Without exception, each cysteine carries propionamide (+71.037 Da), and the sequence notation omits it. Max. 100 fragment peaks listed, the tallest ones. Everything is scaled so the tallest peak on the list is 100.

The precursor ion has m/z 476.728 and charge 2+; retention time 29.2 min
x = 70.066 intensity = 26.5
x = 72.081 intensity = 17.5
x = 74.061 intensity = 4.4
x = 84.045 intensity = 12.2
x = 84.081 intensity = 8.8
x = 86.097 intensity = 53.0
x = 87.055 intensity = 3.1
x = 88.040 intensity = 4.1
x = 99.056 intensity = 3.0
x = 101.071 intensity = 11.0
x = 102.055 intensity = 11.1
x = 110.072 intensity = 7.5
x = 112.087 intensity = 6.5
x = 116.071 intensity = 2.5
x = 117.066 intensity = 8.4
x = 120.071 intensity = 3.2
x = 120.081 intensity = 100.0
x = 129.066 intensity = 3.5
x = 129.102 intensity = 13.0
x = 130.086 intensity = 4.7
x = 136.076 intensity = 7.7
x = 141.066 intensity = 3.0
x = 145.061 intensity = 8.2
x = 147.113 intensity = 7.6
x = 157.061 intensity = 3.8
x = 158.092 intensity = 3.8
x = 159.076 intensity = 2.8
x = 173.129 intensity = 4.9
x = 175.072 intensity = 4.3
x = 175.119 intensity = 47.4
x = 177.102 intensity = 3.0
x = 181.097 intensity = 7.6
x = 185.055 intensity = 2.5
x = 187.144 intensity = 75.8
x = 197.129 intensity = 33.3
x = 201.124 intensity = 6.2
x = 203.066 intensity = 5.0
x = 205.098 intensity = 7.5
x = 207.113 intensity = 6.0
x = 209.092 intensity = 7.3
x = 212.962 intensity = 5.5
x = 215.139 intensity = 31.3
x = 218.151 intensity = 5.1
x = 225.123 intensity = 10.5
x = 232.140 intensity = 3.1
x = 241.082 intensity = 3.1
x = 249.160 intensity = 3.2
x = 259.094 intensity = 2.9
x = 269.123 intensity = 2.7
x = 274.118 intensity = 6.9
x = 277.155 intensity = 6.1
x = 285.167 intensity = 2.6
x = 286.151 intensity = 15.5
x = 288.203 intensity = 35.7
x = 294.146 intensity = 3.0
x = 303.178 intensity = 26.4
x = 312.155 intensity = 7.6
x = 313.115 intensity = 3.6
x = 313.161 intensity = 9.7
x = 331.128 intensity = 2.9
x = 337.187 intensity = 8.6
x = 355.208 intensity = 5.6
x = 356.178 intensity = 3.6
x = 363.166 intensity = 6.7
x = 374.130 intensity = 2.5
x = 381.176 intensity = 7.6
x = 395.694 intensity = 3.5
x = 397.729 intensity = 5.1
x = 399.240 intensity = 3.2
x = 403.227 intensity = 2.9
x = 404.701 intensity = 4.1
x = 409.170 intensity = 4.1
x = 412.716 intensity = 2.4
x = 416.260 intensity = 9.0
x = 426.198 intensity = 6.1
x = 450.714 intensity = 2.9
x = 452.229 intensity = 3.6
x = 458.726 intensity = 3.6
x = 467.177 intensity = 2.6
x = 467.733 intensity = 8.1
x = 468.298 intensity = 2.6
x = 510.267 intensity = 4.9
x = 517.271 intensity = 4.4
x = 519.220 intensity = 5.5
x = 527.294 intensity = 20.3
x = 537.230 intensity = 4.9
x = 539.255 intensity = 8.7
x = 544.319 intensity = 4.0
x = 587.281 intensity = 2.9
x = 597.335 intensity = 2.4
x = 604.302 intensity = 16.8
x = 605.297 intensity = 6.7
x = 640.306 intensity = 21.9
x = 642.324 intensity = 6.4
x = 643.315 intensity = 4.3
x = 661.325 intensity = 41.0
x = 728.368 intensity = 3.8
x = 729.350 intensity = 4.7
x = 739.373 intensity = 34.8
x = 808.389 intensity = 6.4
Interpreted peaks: 86.10: imm(L/I), 87.06: imm(N), 88.04: imm(D), 112.09: imm(R-NH3), 117.07: a2, 120.08: imm(F), 145.06: b2, 158.09: y1-NH3, 175.12: y1, 274.12: b3-H2O, 288.20: y2, 294.15: y5-NH3++, 374.13: int. GSND, 395.69: y7-H2O++, 403.23: y3, 404.70: y7++, 517.27: y4, 587.28: y5-NH3, 604.30: y5, 643.32: y6-H2O, 661.33: y6, 808.39: y7
Best hit: GSFGSNDIR
Chance of being right: 0.99
Runners-up: none found
Calculated monoisotopic mass: 951.4410 Da
Explained intensity: 35%
Cleavages seen: 7 of 8
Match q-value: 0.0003
Residues whose order the peaks leave open: G1-S2

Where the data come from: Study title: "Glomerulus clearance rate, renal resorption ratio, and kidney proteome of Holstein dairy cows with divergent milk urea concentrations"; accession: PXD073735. The sample comes from Bos taurus. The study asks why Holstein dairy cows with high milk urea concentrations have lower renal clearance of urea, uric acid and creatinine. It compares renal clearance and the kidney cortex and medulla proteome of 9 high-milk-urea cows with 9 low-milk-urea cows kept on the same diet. Conditions of this sample: strain: German Holstein; material: kidney cortex and medulla; medium: total mixed ration, 15% crude protein. The digestion used trypsin. The instrument in this experiment was Q Exactive HF.